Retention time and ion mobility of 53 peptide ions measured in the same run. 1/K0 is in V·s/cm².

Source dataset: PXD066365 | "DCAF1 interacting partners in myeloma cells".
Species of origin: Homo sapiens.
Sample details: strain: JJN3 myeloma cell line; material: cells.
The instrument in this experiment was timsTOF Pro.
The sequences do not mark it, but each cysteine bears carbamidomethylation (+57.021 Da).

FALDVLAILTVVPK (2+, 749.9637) RT 117.2 min; 1/K0 = 1.106
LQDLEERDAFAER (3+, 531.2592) RT 55.4 min; 1/K0 = 0.797
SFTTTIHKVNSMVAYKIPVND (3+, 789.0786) RT 83.4 min; 1/K0 = 0.941
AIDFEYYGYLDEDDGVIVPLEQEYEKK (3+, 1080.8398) RT 106.1 min; 1/K0 = 1.212
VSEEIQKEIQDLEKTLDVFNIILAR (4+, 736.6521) RT 118.6 min; 1/K0 = 0.932
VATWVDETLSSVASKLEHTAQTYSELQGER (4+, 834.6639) RT 110.5 min; 1/K0 = 0.912
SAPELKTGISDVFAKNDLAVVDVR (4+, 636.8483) RT 91.3 min; 1/K0 = 0.890
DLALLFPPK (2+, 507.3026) RT 62.2 min; 1/K0 = 0.828
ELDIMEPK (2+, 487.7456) RT 59.1 min; 1/K0 = 0.800
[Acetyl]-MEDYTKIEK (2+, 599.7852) RT 60.9 min; 1/K0 = 0.923
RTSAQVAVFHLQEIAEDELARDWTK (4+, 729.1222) RT 99.4 min; 1/K0 = 0.973
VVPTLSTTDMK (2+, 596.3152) RT 57.6 min; 1/K0 = 0.889
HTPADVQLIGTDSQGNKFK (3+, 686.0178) RT 54.4 min; 1/K0 = 0.965
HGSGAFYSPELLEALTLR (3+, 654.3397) RT 101.0 min; 1/K0 = 0.923
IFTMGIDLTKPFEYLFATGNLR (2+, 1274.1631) RT 115.8 min; 1/K0 = 1.412
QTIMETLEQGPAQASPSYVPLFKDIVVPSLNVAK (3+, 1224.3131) RT 111.4 min; 1/K0 = 1.168
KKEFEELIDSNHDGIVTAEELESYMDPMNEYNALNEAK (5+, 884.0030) RT 106.9 min; 1/K0 = 0.986
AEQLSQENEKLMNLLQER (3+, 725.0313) RT 86.5 min; 1/K0 = 0.951
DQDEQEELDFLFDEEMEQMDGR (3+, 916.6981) RT 111.0 min; 1/K0 = 0.958
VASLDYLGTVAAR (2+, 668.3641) RT 78.0 min; 1/K0 = 0.933
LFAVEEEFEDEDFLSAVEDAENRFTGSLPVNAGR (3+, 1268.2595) RT 115.7 min; 1/K0 = 1.147
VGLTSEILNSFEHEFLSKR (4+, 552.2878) RT 106.1 min; 1/K0 = 0.826
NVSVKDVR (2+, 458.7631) RT 14.2 min; 1/K0 = 0.790
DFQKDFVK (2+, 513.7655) RT 46.0 min; 1/K0 = 0.844
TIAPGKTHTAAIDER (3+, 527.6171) RT 32.6 min; 1/K0 = 0.812
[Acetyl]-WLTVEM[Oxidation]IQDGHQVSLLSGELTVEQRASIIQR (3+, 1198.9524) RT 127.9 min; 1/K0 = 1.270
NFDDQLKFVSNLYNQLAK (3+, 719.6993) RT 109.1 min; 1/K0 = 0.883
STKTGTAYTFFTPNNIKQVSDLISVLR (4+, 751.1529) RT 107.5 min; 1/K0 = 0.972
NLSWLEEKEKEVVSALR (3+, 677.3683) RT 98.0 min; 1/K0 = 0.899
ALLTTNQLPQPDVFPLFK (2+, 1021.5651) RT 107.8 min; 1/K0 = 1.200
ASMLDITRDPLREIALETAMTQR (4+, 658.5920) RT 101.7 min; 1/K0 = 0.882
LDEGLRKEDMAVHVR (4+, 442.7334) RT 46.4 min; 1/K0 = 0.757
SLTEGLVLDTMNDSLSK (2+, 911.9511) RT 94.0 min; 1/K0 = 1.121
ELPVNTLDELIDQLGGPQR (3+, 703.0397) RT 111.9 min; 1/K0 = 0.925
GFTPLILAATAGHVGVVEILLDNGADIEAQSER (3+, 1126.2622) RT 115.5 min; 1/K0 = 1.281
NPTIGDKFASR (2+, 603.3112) RT 40.1 min; 1/K0 = 0.920
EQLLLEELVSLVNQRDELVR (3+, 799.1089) RT 113.6 min; 1/K0 = 1.044
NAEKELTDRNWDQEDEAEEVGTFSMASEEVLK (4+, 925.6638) RT 94.1 min; 1/K0 = 1.042
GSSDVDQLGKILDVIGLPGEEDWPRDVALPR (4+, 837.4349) RT 111.2 min; 1/K0 = 1.055
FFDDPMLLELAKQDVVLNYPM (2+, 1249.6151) RT 116.0 min; 1/K0 = 1.311
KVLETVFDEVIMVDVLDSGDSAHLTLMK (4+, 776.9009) RT 111.4 min; 1/K0 = 0.983
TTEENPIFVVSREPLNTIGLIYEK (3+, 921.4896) RT 106.0 min; 1/K0 = 0.987
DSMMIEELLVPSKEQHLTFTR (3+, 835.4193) RT 97.5 min; 1/K0 = 0.982
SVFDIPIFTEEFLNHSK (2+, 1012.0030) RT 109.7 min; 1/K0 = 1.254
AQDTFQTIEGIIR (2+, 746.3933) RT 93.9 min; 1/K0 = 0.991
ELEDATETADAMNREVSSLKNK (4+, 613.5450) RT 75.7 min; 1/K0 = 0.867
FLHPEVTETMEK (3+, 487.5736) RT 55.7 min; 1/K0 = 0.785
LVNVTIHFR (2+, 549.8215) RT 61.2 min; 1/K0 = 0.865
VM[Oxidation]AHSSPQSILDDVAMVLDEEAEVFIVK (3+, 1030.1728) RT 118.9 min; 1/K0 = 1.063
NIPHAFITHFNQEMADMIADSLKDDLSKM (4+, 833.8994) RT 111.8 min; 1/K0 = 1.054
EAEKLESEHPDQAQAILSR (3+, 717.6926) RT 53.2 min; 1/K0 = 0.887
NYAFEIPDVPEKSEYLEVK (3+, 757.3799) RT 92.7 min; 1/K0 = 0.914
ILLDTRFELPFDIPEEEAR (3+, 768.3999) RT 106.2 min; 1/K0 = 0.923